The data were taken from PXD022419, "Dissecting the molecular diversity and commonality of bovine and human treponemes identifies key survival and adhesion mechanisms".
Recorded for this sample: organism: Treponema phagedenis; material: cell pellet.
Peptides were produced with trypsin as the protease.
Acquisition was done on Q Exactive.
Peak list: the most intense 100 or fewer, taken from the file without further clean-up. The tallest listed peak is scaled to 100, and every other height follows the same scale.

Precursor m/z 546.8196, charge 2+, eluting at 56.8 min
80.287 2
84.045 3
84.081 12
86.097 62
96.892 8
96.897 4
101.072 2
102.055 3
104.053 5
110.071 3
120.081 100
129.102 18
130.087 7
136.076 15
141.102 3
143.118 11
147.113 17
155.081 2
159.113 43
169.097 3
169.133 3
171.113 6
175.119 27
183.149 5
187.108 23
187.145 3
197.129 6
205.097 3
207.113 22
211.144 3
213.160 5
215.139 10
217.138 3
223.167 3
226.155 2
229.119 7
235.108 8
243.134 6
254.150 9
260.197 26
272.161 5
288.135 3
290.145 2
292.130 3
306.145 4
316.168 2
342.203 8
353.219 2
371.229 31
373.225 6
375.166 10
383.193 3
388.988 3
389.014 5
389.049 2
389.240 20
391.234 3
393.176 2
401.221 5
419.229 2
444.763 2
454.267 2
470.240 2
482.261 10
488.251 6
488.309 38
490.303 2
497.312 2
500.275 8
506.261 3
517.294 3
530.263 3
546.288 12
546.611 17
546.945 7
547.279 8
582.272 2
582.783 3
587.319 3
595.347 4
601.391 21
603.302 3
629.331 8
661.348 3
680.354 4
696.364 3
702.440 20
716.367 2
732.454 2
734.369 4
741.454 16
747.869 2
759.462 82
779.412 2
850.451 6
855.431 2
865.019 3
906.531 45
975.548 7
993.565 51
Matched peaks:
y1 147.113
y2 260.197
y3 389.240
y4 488.309
y5 601.391
y6 702.440
y7 759.462
y8 906.531
y9 993.565
b2 187.108
y1-H2O 129.102
y1-NH3 130.087
y3-H2O 371.229
y7-H2O 741.454
y8-H2O++ 444.763
y9-H2O 975.548
b2-H2O 169.097
b3-H2O 316.168
b6-H2O 587.319
a2 159.113
internal-TI-CO 187.145
internal-TI-H2O 197.129
internal-FG 205.097
internal-SF-CO 207.113
internal-IV 213.160
internal-TI 215.139
internal-VE 229.119
internal-SF 235.108
internal-EL 243.134
internal-GTI-H2O 254.150
internal-GTI 272.161
internal-FGT-H2O 288.135
internal-SFG 292.130
internal-FGT 306.145
internal-IVE 342.203
internal-SFGT 393.176
internal-FGTI 419.229
immonium E-H2O 84.045
immonium K-NH3 84.081
immonium L/I 86.097
immonium E 102.055
immonium F 120.081
Top candidate: VSFGTIVELK, 99%
Formula: C51H85N11O15
Share of listed intensity explained: 73%
Protein match: Transcription elongation factor GreA (greA, A0A0B7GV08)
Location: 819-828